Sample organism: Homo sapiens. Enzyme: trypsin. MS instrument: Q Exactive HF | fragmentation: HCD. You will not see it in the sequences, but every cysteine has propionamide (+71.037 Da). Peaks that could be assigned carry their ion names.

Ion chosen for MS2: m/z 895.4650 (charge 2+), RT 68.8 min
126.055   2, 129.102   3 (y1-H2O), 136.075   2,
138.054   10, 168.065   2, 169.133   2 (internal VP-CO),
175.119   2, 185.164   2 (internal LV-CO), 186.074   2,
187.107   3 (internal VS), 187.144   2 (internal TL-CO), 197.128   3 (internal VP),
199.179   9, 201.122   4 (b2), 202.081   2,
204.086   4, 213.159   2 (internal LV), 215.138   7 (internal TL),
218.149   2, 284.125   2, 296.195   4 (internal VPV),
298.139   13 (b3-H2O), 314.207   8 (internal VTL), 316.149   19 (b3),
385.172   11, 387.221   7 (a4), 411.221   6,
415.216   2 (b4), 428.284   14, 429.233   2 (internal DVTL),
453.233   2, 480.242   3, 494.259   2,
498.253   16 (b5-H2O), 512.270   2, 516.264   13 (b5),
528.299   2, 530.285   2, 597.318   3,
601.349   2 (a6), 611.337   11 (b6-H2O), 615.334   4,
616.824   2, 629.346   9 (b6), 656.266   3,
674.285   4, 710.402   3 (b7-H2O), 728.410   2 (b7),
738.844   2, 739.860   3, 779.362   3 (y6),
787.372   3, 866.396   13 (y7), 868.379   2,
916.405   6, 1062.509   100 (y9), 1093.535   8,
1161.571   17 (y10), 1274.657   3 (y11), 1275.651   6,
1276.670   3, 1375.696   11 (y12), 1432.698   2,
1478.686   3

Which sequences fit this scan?
LSDVTLVPVSCSELEK (very high, 99%)

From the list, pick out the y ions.
y6, y7, y9, y10, y11 and y12.

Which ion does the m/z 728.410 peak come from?
m/z 728.410, ion b7, the first 7 residues (LSDVTLV), charge 1+.

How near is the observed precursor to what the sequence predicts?
Since the calculated m/z is 895.4662, the error works out to -1.4 ppm.

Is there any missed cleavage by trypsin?
None were missed.